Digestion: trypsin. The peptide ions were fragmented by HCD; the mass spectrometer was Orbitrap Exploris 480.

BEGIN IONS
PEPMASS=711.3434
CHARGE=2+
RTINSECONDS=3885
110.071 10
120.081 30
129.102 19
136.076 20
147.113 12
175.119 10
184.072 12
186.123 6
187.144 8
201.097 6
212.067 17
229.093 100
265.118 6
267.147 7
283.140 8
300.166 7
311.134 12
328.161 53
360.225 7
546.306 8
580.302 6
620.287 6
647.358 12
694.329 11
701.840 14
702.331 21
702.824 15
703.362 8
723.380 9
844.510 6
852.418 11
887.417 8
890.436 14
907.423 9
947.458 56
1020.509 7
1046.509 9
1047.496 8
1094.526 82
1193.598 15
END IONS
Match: NNVFGGGETWNVK (99%)
Chemical formula: C63H92N18O20
Monoisotopic mass: 1420.6735 Da
Mass error: -0.9 ppm
Matched intensity: 66%
Bonds covered: 7 of 12
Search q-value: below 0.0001
Measured neutral mass: 1420.672 Da
Residues the ladder does not order: G6-T9, N11-V12
Fragment ions: b2 229.093; y10 1094.526; y9 947.458; b3 328.161; imm(F) 120.081; y1-H2O 129.102; b2-NH3 212.067; y11 1193.598; prec-NH3(2+) 702.824; y8 890.436; y1 147.113; b3-NH3 311.134; y4 546.306; y3 360.225; a3 300.166; a2 201.097